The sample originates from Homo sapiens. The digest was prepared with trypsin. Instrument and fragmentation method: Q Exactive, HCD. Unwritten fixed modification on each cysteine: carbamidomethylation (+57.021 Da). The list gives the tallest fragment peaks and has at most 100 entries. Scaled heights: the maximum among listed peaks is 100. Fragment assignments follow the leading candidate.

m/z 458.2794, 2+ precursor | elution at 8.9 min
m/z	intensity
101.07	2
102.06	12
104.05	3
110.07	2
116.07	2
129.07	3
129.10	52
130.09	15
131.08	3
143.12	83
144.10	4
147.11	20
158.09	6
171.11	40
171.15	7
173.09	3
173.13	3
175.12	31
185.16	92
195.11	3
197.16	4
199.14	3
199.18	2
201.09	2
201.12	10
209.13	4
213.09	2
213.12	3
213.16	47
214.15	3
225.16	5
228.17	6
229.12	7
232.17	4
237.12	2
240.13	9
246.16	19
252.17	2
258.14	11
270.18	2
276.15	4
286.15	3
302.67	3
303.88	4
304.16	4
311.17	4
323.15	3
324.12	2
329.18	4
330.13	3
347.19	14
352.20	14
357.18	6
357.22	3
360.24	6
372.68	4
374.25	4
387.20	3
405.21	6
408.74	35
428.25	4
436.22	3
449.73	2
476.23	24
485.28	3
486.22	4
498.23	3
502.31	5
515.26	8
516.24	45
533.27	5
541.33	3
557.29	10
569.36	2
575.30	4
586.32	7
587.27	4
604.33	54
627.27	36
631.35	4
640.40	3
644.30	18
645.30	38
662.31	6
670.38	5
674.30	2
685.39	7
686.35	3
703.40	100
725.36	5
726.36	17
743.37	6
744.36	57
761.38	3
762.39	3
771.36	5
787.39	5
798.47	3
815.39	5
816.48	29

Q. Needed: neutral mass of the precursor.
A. Neutral mass: 914.544 Da; formula: (m/z − 1.00728) × 2.

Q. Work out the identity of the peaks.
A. 147.11 y1 +K, 276.15 y2 +E, 347.19 y3 +A, 476.23 y4 +E, 604.33 y5 +K, 302.67 y5++, 703.40 y6 +V, 352.20 y6++, 816.48 y7 +L, 408.74 y7++, 213.16 b2 +VL, 569.36 b5 +VKE, 640.40 b6 +A, 129.10 y1-H2O, 130.09 y1-NH3, 258.14 y2-H2O, 329.18 y3-H2O, 586.32 y5-H2O, 685.39 y6-H2O, 798.47 y7-H2O, 185.16 a2, 173.09 int EA-CO, 201.09 int EA, 228.17 int VK, 330.13 int EAE, 357.22 int VKE, 428.25 int VKEA, 102.06 immonium E

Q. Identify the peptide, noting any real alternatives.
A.
#1 VLVKEAEK, probability 99%

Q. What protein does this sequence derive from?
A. Reticulon-4 (RTN4, Q9NQC3), residues 972 to 979.

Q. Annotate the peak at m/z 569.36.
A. At m/z 569.36 the ion is b5, which denotes the first 5 residues (VLVKE), charge 1+.